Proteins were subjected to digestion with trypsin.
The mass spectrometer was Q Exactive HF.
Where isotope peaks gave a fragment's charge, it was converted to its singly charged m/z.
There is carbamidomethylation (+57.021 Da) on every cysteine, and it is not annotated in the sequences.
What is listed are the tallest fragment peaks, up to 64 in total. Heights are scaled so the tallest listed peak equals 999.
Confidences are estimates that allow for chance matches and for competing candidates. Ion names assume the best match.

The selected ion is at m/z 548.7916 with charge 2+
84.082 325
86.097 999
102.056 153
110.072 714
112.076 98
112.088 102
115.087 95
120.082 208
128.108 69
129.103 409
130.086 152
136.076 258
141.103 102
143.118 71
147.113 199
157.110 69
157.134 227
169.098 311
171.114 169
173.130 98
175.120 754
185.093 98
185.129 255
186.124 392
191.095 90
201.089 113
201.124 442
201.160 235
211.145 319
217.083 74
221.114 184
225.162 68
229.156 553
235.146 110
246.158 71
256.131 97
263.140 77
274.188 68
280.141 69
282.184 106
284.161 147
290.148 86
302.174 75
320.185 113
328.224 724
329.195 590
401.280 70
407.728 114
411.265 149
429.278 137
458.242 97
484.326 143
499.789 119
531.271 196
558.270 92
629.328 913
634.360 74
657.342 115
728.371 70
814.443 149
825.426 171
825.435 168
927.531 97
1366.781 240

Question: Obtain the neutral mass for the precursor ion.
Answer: In daltons, 1095.569, from (m/z − 1.00728) × 2.

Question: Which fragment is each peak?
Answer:
- 175.120: y1+ +R
- 329.195: y3+ +PG
- 558.270: y5+ +ND
- 657.342: y6+ +V
- 728.371: y7+ +A
- 825.426: y8+ +P
- 185.129: b2+ +AL
- 157.110: y1-H2O+
- 157.134: a2+
- 256.131: int(SPA)
- 86.097: imm. L/I
- 112.088: imm. R-NH3

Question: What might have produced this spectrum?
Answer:
1. ALSPAVNDPGR	0.99

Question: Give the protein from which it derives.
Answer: DUF2254 domain-containing protein (SRIMR7_32600, A0ABY3ZA15), residues 307 to 317.

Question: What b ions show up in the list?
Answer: b2.